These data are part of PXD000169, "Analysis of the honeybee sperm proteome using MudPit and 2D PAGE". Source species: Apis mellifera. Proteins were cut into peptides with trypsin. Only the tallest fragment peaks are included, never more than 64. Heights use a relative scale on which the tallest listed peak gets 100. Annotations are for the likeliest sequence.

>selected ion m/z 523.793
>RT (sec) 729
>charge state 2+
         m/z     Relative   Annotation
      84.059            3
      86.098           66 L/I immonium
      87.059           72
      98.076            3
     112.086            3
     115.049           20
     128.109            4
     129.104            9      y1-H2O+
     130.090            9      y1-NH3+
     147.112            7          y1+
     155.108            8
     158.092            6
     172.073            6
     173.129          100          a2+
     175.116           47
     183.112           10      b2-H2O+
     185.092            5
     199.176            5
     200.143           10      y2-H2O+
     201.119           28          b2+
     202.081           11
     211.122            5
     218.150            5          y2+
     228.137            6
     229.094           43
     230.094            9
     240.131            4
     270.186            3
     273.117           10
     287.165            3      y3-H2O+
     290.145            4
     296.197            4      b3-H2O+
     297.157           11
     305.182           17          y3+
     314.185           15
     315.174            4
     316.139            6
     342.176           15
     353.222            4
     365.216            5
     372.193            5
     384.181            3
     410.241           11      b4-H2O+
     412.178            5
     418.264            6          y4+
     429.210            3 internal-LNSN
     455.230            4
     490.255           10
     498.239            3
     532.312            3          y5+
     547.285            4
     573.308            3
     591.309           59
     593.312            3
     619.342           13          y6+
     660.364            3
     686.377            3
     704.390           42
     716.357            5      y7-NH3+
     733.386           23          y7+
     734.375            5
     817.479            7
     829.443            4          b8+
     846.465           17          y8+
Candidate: SLLNSNISAK (confident)
Modified residues: none; Monoisotopic mass: 1045.5768 Da; Explained intensity: 42%; Cleavages seen: 8 of 9; Protein's organism: Apis mellifera; Measured neutral mass: 1045.571 Da